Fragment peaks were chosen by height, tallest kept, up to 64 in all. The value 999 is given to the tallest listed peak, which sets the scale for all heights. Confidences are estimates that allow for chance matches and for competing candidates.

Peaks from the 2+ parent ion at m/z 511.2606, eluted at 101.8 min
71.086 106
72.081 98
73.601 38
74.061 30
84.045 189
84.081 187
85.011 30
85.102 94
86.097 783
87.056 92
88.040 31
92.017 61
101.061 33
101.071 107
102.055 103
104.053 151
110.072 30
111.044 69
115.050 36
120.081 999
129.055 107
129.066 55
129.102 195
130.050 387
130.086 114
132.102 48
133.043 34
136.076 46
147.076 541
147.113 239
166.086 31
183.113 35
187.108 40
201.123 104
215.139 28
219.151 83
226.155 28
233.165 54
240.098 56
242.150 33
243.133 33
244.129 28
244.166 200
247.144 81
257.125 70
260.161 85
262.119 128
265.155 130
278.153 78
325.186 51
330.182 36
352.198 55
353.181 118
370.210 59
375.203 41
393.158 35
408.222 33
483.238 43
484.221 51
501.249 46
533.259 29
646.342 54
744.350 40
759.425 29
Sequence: QQIMFNLQ (confident, 98%)
Formula: C45H72N12O13S
Theoretical neutral mass: 1020.5063 Da
Explained intensity: 59%
Bonds covered: 5 of 7
Residues the ladder does not order: F5-N6
Fragment annotation: 84.05 (imm Q-NH3), 86.10 (imm L/I), 87.06 (imm N), 101.07 (a1), 104.05 (imm M), 120.08 (imm F), 129.07 (y1-H2O), 130.05 (y1-NH3), 147.08 (y1), 240.10 (b2-NH3), 242.15 (y2-H2O), 243.13 (y2-NH3), 257.13 (b2), 260.16 (y2), 262.12 (internal FN), 352.20 (b3-H2O), 353.18 (b3-NH3), 370.21 (b3), 375.20 (internal FNL), 393.16 (internal MFN), 483.24 (b4-H2O), 484.22 (b4-NH3), 501.25 (b4), 744.35 (b6-H2O)

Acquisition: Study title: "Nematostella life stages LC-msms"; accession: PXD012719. The sample was obtained from Nematostella vectensis. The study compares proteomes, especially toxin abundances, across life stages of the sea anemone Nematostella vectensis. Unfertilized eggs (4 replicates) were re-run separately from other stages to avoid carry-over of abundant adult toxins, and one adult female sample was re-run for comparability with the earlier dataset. Proteins were proteolysed with trypsin. MS instrument: Q Exactive | fragmentation: HCD.